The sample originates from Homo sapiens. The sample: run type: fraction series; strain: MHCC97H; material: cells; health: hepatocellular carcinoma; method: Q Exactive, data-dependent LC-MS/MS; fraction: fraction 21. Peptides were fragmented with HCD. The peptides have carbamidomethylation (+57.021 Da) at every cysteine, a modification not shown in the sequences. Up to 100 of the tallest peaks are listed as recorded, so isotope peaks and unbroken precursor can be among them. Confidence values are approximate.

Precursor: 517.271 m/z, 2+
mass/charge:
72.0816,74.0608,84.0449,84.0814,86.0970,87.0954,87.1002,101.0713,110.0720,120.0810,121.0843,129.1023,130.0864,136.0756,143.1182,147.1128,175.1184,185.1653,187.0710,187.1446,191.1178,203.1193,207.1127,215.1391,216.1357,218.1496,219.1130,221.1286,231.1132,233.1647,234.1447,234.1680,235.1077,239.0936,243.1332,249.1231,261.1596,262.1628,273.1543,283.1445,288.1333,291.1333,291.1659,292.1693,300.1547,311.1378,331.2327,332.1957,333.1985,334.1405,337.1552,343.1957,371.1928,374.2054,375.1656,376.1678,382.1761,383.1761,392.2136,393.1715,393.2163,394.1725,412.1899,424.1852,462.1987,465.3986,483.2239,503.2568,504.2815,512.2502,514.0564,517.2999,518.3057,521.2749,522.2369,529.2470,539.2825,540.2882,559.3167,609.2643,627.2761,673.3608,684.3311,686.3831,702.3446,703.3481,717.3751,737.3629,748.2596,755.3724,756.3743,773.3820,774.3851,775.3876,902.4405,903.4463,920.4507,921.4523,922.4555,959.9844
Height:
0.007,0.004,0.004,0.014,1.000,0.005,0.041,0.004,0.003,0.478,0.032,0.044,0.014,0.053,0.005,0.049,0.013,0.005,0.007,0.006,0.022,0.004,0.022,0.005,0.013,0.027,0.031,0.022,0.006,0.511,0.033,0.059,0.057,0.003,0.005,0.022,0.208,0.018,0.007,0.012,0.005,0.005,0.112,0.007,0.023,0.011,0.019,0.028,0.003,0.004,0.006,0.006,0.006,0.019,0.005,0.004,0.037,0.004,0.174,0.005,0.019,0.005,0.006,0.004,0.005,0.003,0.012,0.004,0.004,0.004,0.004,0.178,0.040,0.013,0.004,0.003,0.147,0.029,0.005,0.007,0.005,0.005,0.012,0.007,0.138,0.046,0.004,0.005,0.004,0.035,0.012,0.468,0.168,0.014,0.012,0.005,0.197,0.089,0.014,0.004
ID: IFAYFTGSK
Reliability: 99%
PTMs: none | Elemental formula: C51H72N10O13 | Intensity explained: 90% | Protein: Thioredoxin domain-containing protein 17 (TXNDC17, Q9BRA2) | Organism: Homo sapiens
Fragment assignments: y1 +K = 147.1128; y2 +S = 234.1447; y3 +G = 291.1659; y4 +T = 392.2136; y5 +F = 539.2825; y6 +Y = 702.3446; y7 +A = 773.3820; y8 +F = 920.4507; b2 +IF = 261.1596; b3 +A = 332.1957; y1-H2O = 129.1023; y1-NH3 = 130.0864; y2-H2O = 216.1357; y3-H2O = 273.1543; y4-H2O = 374.2054; y5-H2O = 521.2749; y6-H2O = 684.3311; y7-H2O = 755.3724; y8-H2O = 902.4405; a2 = 233.1647; int FA-CO = 191.1178; int AY-CO = 207.1127; int FA = 219.1130; int FT-CO = 221.1286; int FT-H2O = 231.1132; int AY = 235.1077; int FT = 249.1231; int YF-CO = 283.1445; int YF = 311.1378; int FAY = 382.1761; int AYFT = 483.2239; int FAYF = 529.2470; imm(T) = 74.0608; imm(K-NH3) = 84.0814; imm(L/I) = 86.0970; imm(F) = 120.0810; imm(Y) = 136.0756; imm(L/I) isotope = 87.1002; imm(F) isotope = 121.0843; a2 isotope = 234.1680; b2 isotope = 262.1628; y3 isotope = 292.1693; b3 isotope = 333.1985; int FAY isotope = 383.1761; y4 isotope = 393.2163; y5 isotope = 540.2882; y6 isotope = 703.3481; y7-H2O isotope = 756.3743; y7 isotope = 774.3851; y7 2nd isotope = 775.3876; y8-H2O isotope = 903.4463; y8 isotope = 921.4523; y8 2nd isotope = 922.4555